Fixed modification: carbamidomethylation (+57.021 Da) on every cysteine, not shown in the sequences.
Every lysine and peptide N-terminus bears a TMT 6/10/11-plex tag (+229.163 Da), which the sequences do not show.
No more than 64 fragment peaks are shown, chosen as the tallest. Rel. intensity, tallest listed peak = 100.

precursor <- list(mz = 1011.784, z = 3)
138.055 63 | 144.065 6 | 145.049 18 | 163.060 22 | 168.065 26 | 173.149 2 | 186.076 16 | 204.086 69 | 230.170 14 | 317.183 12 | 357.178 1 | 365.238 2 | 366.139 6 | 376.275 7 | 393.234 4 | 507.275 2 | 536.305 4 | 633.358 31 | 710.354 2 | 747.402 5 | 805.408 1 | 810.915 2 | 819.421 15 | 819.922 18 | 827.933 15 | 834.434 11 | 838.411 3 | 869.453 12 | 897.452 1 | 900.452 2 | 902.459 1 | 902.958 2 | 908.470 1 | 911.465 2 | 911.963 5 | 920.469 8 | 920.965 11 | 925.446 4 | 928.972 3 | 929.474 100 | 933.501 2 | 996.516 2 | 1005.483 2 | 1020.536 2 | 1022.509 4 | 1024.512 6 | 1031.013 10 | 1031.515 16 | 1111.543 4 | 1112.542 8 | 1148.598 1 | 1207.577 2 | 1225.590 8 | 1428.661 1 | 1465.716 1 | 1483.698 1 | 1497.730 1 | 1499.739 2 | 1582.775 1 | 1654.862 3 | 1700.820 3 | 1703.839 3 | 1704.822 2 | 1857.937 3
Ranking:
1. YNQSVSNPCK carrying about 1378 Da of N-glycan of unsettled composition, high, 90%
Matched peaks: 929.474: Y1^2; 204.086: HexNAc oxonium; 138.055: HexNAc fragment oxonium; 633.358: y3; 168.065: HexNAc-2H2O oxonium; 186.076: HexNAc-H2O oxonium; 1031.515: Y2^2 isotope; 827.933: Y0^2; 230.170: intact tag; 317.183: y3^2; 834.434: y5; 1031.013: Y2^2; 376.275: y1; 366.139: HexHexNAc oxonium; 144.065: HexNAc fragment oxonium; 747.402: y4; 1022.509: b7; 536.305: y2; 393.234: b1; 1857.937: Y1; 1654.862: Y0; 1020.536: y7; 933.501: y6; 1005.483: b7-17; 365.238: a1; 507.275: b2; 908.470: b6; 1148.598: y8

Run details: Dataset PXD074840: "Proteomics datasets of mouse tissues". This sample is of Mus musculus origin. Tissue-resolved proteome and N-glycoproteome atlas of adult male and female C57BL/6N mice across many tissues. Each tissue was analysed as a TMT 11-plex set of five males and five females plus a pooled reference. The proteins had been digested by trypsin. Spectra were acquired by HCD fragmentation; the instrument was Orbitrap Exploris 240.